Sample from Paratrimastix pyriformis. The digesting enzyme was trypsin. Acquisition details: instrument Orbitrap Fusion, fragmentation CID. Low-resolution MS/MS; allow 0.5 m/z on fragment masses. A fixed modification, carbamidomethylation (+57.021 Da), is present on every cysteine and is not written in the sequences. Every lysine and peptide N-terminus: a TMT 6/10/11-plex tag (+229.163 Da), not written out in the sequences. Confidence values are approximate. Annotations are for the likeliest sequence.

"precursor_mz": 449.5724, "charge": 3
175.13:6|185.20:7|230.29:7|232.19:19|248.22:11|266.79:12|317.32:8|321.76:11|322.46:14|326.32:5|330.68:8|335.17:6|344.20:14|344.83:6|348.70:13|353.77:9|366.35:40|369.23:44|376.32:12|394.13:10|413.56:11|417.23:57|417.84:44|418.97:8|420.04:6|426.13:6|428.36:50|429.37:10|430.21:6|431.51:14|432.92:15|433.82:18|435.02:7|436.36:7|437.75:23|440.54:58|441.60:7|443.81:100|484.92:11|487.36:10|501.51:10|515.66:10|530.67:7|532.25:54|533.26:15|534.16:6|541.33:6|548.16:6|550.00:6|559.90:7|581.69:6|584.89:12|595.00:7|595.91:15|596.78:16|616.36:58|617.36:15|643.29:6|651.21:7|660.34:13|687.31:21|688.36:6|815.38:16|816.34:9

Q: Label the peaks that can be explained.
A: 443.81 [precursor-H2O+++] | 616.36 [b4] | 532.25 [y4] | 369.23 [y3] | 366.35 [y6++] | 687.31 [b5] | 232.19 [y2] | 815.38 [b6] | 533.26 [y4 iso1] | 617.36 [b4 iso1] | 344.20 [b5++] | 660.34 [y5] | 266.79 [y4++] | 487.36 [b3] | 816.34 [b6 iso1] | 330.68 [y5++] | 185.20 [y3++] | 688.36 [b5 iso1] | 175.13 [y1] | 643.29 [y5-NH3]

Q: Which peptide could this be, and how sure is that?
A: LSGEAQYHGR (confidence 0.99)

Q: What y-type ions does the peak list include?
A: y1, y2, y3, y4, y5 and y6.

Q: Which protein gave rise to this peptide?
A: dCTP deaminase (PAPYR_8186, A0ABQ8UFS3), residues 194 to 203.

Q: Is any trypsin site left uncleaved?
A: The peptide contains none.

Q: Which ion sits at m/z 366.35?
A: The peak at m/z 366.35 is assigned to y6++, which represents the last 6 residues (AQYHGR), charge 2+.